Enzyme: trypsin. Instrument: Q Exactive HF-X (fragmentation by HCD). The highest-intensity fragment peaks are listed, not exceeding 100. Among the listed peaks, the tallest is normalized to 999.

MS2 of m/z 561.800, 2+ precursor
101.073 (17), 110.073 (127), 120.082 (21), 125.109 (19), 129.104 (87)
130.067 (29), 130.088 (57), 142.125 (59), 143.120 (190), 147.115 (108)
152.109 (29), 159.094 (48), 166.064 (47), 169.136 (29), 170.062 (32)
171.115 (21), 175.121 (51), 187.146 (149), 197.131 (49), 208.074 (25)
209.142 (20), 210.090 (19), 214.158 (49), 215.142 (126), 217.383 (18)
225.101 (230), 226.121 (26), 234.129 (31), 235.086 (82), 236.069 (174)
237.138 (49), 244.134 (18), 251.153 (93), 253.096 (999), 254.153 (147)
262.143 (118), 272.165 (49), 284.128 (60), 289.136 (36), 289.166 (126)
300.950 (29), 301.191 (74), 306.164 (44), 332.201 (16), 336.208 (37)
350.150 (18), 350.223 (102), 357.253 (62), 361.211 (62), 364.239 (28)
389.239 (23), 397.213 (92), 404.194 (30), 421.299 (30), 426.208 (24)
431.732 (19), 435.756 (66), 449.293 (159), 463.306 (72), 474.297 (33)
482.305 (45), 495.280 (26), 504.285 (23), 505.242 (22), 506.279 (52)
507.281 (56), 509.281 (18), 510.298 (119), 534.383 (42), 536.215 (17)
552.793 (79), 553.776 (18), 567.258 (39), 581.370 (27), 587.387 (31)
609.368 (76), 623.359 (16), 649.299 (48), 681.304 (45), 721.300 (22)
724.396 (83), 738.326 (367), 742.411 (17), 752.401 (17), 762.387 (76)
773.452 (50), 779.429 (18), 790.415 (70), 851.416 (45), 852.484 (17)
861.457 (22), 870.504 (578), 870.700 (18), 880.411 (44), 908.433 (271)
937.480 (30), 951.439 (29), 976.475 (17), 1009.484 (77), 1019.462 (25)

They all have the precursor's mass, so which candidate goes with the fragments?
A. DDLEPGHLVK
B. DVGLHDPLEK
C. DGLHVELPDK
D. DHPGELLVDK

D
Series b and y, matched ions: 4 for A, 4 for B, 5 for C and 16 for D.

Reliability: confident, 99%
Fragment assignments: 110.07 = imm. H, 129.10 = y1-18, 130.09 = y1-17, 147.12 = y1, 225.10 = a2, 235.09 = b2-18, 244.13 = y2-18, 253.10 = b2, 262.14 = y2, 284.13 = int PGE, 350.15 = b3, 361.21 = y3, 397.21 = int PGEL, 435.76 = y8^2+, 474.30 = y4, 495.28 = y9-18^2+, 504.29 = y9^2+, 510.30 = int PGELL, 536.22 = b5, 552.79 = parent-18^2+, 587.39 = y5, 609.37 = int PGELLV, 649.30 = b6, 762.39 = b7, 773.45 = y7, 852.48 = y8-18, 861.46 = b8, 870.50 = y8, 976.48 = b9
Likely co-fragmented peptide: LTGIGNYDNR (2+, m/z 561.78): 175.12 = y1, 215.14 = b2, 272.17 = b3, 289.17 = y2, 404.19 = y3, 567.26 = y4, 681.30 = y5, 738.33 = y6, 851.42 = y7, 908.43 = y8, 1009.48 = y9